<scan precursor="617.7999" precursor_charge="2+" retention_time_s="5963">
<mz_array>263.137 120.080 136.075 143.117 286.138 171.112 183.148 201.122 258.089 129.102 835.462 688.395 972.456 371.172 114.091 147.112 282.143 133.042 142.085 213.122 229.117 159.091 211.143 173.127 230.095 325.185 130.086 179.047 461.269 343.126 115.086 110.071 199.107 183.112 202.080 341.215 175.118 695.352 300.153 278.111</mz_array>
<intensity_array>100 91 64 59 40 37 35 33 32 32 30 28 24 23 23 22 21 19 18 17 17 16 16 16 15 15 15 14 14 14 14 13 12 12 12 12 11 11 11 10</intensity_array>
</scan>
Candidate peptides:
  LPC[+57.0215]PINYNPF, about even, 60%
Explained peaks: 120.080: imm F, 133.042: imm C(cam), 136.075: imm Y, 183.148: a2, 211.143: b2, 263.137: y2, 325.185: int(PIN), 371.172: b3, 695.352: b6, 972.456: b8

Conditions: Organism: Brugia malayi. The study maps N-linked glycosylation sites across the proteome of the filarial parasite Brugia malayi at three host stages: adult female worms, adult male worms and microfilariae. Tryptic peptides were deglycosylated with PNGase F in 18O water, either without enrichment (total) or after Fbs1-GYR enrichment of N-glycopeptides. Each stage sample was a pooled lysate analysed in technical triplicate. Conditions of this sample: material: microfilariae; time: microfilariae; treatment: PNGase F deglycosylation in 18O water; extract: total tryptic peptides (no enrichment). Digestion: trypsin. Instrument: Q Exactive, HCD.